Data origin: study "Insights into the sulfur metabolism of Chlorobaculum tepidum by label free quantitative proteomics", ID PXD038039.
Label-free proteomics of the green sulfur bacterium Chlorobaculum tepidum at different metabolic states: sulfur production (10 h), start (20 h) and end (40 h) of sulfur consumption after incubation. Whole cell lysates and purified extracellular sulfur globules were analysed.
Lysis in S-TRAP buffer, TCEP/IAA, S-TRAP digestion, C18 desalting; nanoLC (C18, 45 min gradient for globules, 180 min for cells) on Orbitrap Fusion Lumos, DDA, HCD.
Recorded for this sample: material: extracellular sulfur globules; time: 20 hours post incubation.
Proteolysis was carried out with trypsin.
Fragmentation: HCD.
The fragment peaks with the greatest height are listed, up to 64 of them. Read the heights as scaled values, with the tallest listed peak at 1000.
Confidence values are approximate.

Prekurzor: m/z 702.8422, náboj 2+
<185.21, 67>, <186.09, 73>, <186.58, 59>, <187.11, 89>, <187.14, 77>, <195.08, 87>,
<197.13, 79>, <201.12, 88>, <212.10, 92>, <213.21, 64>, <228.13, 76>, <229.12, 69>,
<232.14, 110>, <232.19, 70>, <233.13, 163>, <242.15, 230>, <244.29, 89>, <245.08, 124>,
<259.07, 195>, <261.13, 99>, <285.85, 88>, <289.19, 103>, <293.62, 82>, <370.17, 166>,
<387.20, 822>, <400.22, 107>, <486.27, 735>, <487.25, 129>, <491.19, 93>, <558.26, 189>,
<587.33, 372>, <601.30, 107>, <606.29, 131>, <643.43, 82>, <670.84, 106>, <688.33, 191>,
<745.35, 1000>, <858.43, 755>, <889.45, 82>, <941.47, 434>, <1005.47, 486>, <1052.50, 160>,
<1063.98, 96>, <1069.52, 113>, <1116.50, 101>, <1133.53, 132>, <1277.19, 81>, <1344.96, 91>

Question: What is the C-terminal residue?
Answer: Arginine (R)

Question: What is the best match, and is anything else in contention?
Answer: SALQM[Oxidation]LGSDVPDR
P(correct): 99%
Close rivals: none in contention

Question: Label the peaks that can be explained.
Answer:
197.13 → int VP
233.13 → int M[Oxidation]L-CO
242.15 → int LQ
261.13 → int M[Oxidation]L
370.17 → y3-NH3+
387.20 → y3+
400.22 → b4+
486.27 → y4+
558.26 → y10-H2O++
601.30 → y5+
670.84 → prec-CH4SO++
688.33 → y6+
745.35 → y7+
858.43 → y8+
941.47 → y9-CH4SO+
1005.47 → y9+
1116.50 → y10-NH3+
1133.53 → y10+

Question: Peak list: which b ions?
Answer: b4.